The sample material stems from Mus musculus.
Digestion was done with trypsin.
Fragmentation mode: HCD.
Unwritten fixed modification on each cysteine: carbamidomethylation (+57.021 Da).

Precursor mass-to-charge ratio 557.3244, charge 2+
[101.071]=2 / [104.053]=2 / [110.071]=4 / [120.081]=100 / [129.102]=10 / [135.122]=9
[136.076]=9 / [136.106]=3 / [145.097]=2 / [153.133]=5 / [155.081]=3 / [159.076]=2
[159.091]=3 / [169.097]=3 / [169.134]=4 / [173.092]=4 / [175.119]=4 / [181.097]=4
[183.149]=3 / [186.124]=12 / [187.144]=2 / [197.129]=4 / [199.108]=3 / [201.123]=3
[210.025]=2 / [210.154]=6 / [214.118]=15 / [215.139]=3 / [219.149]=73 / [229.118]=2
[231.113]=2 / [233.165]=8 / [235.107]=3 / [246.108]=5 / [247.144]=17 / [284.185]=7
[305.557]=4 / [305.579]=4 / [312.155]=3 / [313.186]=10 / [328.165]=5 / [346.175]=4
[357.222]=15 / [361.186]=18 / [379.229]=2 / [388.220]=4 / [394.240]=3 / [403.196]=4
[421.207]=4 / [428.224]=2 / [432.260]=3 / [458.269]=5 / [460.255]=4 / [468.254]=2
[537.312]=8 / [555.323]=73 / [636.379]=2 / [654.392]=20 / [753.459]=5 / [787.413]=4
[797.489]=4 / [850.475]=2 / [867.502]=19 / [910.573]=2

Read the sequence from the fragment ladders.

The precursor sits at m/z 557.3244 with charge 2+, so the neutral mass is 1112.634 Da.

y series, read from the C-terminus, beginning at water plus a proton (19.018):
y1 153.133: +134.115 = K(+6.02)
y2 210.154: +57.021 = G
y3 357.222: +147.068 = F
y4 458.269: +101.047 = T
y5 555.323: +97.054 = P
y6 654.392: +99.069 = V
y7 753.459: +99.067 = V
y8 867.502: +114.043 = N
Final y -> MH+: 246.14 = possibly F + V (order not shown)

b ions: N-terminus first, starting mass one proton (1.007):
b2 247.144: +246.137 = possibly F + V (order not shown)
b3 361.186: +114.042 = N
b4 460.255: +99.069 = V

Sequence with mass gaps: <gap 246.137>NVVPTFGK[Label:13C(6)].

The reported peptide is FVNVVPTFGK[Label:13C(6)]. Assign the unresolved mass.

FV accounts for the 246.137 gap (calc. 246.137).
Calculated mass 1112.633 Da; observed 1112.634 Da.

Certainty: 0.99
Peak labels: 120.081 = F immonium; 135.122 = y1-18; 136.106 = y1-17; 153.133 = y1; 169.134 = int VP-28; 181.097 = int PT-18; 186.124 = int VN-28; 197.129 = int VP; 199.108 = int PT; 210.154 = y2; 214.118 = int VN; 219.149 = a2; 247.144 = b2; 313.186 = int VNV; 328.165 = int PTF-18; 346.175 = int PTF; 357.222 = y3; 361.186 = b3; 403.196 = int PTFG; 432.260 = a4; 458.269 = y4; 460.255 = b4; 537.312 = y5-18; 555.323 = y5; 636.379 = y6-18; 654.392 = y6; 753.459 = y7; 850.475 = y8-17; 867.502 = y8